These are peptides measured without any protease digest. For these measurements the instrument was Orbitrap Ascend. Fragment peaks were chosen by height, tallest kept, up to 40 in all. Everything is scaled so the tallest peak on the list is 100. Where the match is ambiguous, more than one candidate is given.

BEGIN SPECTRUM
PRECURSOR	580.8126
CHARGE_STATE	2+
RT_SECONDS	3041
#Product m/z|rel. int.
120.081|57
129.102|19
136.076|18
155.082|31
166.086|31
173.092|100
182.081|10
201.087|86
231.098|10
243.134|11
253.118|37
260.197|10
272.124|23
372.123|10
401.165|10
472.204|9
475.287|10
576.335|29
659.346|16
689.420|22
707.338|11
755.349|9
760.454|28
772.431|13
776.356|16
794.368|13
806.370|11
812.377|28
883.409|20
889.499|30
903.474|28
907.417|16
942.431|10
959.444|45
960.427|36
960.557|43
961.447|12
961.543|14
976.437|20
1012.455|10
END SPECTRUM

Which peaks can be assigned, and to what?
y2 +KL (260.197); y4 +SQ (475.287); y5 +T (576.335); y6 +I (689.420); y7 +A (760.454); y8 +E (889.499); b2 +AE (201.087); b3 +A (272.124); b4 +E (401.165); b5 +A (472.204); b9-H2O (883.409); a2 (173.092)

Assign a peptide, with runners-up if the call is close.
AEAEAITSQKL - 99%

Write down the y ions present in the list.
y2, y4, y5, y6, y7 and y8.

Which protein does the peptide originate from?
Calpain-8 (CAPN8, A6NHC0), residues 248 to 258.

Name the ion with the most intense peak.
That's a2 at m/z 173.092, in other words the first 2 residues (AE), charge 1+, minus CO.

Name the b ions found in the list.
b2, b3, b4 and b5.